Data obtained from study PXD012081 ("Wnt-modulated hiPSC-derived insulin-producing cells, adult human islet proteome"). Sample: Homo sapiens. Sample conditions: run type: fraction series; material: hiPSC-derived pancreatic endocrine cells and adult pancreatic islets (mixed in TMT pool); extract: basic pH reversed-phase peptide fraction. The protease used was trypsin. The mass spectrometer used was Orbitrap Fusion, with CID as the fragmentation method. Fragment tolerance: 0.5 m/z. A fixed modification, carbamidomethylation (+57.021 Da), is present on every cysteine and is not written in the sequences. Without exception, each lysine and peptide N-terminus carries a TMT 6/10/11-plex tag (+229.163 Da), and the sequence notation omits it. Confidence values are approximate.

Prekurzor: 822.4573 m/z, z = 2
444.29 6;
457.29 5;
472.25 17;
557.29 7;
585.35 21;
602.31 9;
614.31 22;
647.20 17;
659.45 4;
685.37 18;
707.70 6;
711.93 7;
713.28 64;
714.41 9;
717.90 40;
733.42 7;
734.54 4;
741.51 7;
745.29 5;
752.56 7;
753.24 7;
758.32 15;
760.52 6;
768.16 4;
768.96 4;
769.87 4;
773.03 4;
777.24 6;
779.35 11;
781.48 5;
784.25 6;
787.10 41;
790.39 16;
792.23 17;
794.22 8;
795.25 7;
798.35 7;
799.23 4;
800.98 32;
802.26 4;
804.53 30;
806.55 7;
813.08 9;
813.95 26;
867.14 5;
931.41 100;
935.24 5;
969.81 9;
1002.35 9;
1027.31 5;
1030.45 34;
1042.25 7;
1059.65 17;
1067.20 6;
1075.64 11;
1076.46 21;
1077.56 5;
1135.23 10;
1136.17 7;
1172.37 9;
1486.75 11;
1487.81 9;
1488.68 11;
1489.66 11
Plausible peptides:
- GGQLQPGYPALASR (90%)
Molecular formula: C70[13C]4H119N20[15N]O21
Monoisotopic mass: 1642.8994 Da
Precursor mass error: +0.4 ppm
Share of listed intensity explained: 37%
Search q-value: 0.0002
Protein: Stromelysin-3 (MMP11, P24347)
Peak labels: 444.29 -> a_3 | 472.25 -> b_3 | 557.29 -> a_4 | 585.35 -> b_4 | 614.31 -> y_6 | 685.37 -> a_5 | 713.28 -> b_5 | 714.41 -> b_5 M+1 | 777.24 -> y_7 | 931.41 -> y_9 | 1030.45 -> b_8 | 1059.65 -> y_10